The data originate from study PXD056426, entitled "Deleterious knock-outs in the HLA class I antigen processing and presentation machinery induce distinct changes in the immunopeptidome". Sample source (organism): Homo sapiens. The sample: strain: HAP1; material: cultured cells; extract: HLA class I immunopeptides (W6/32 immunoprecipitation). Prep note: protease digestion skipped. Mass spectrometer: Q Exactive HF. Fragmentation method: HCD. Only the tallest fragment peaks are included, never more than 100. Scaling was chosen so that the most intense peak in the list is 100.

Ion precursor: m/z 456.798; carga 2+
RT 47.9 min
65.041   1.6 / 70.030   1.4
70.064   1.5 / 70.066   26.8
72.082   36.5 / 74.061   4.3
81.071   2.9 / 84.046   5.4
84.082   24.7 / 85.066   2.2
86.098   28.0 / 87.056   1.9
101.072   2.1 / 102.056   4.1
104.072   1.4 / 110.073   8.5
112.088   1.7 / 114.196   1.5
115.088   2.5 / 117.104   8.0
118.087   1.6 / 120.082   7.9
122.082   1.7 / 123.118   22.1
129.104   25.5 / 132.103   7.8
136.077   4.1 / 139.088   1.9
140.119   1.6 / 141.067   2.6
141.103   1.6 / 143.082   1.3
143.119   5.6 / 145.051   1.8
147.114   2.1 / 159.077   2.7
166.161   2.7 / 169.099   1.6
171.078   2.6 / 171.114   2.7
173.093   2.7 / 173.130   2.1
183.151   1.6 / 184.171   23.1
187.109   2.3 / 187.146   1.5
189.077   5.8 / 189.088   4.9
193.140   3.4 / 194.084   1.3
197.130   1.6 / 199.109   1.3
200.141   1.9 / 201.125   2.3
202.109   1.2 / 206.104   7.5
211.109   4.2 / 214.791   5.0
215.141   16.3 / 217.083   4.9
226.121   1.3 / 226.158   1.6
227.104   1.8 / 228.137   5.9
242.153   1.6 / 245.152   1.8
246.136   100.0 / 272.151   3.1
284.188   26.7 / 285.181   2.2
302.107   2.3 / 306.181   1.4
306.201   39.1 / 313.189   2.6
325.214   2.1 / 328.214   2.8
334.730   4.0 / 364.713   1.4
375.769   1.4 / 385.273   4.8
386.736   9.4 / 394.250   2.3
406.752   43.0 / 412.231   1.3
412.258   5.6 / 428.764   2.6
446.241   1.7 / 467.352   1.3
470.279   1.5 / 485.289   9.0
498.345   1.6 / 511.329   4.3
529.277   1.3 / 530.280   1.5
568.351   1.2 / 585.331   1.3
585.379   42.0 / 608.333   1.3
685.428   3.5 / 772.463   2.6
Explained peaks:
ion	m/z
imm P	70.064
imm V	72.082
a1+	74.061
imm L/I	86.098
y1+	118.087
a2+	187.146
b2-H2O+	197.130
b2+	215.141
b3+	328.214
b6+	585.379
Call: TIILSGLPV [60%]; else other [40%]